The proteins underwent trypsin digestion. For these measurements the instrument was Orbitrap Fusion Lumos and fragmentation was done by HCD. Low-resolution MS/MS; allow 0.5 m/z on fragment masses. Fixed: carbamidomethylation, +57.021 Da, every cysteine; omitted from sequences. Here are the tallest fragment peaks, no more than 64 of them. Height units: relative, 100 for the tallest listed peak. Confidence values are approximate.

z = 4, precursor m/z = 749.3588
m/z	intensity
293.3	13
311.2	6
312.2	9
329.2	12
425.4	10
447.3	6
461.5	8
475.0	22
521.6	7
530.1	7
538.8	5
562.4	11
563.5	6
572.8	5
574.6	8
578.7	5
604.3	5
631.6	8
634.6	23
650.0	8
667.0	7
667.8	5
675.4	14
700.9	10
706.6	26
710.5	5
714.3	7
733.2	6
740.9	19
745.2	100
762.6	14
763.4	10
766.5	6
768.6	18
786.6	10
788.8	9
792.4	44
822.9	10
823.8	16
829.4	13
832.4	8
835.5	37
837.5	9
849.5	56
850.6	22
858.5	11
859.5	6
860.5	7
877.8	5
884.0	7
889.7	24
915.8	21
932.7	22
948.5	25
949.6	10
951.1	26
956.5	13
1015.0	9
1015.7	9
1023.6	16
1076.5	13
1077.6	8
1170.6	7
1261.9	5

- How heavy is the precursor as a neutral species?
  Evaluating 4 × (m/z − 1.00728) gives 2993.406 Da.

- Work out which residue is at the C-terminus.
  R (arginine).

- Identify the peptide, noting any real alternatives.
  QAEYEAADARDQANEANAQVSSLTSAKR [confident]

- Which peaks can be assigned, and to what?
  745.2 = prec-18^4+, 849.5 = y8, 792.4 = y23^3+, 835.5 = y24^3+, 951.1 = b18-18^2+, 706.6 = y20^3+, 948.5 = y9, 889.7 = y25^3+, 850.6 = y8 13C, 932.7 = y26^3+, 768.6 = y22^3+, 823.8 = y16^2+ or b15-17^2+, 1023.6 = y19^2+, 675.4 = y6, 1076.5 = y10, 329.2 = b3, 562.4 = y5, 858.5 = b16-18^2+, 949.6 = y9 13C, 425.4 = y8^2+, 822.9 = b15-18^2+, 312.2 = b3-17, 788.8 = y15^2+, 631.6 = y12^2+, 1077.6 = y10 13C, 574.6 = y11^2+, 667.0 = y13^2+, 538.8 = y10^2+, 710.5 = b13^2+

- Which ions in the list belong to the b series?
  b3 and b13.

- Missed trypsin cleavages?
  The count is 2, after R10 and K27.

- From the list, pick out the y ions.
  y5, y6, y8, y9, y10, y11, y12, y13, y15, y19, y20, y22, y23, y24, y25 and y26.